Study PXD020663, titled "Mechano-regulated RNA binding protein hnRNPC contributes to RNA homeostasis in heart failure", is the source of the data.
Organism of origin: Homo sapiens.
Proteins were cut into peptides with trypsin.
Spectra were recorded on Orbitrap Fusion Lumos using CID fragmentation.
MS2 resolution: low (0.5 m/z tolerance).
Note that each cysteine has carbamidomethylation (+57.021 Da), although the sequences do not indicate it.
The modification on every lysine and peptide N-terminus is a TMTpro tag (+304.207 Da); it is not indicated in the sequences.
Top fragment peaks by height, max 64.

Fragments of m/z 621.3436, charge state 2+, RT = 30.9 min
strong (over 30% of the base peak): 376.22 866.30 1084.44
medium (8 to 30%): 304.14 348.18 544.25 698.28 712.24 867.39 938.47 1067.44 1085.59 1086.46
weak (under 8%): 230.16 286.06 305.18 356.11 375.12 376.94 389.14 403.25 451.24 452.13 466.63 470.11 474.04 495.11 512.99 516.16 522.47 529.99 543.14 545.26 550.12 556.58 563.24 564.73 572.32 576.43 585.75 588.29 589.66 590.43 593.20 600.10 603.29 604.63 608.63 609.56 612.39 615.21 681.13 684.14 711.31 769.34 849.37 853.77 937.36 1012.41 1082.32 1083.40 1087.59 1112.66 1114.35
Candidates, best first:
1) APAPAPEER: 98%
Formula: C48[13C]7H89N13[15N]2O17
Monoisotopic mass: 1240.6736 Da
Precursor error: -0.8 ppm
Share of listed intensity explained: 59%
Organism: Homo sapiens
Stretches of unproven order: P2-A3, P4-A5, P6-E7
Identified fragments: y2 = 304.14; y6 = 698.28; y8 = 866.30; b1 = 376.22; b3 = 544.25; b5 = 712.24; b7 = 938.47; b8 = 1067.44; a1 = 348.18; a3 = 516.16; prec-H2O 2+ = 612.39; b3 iso1 = 545.26; y8 iso1 = 867.39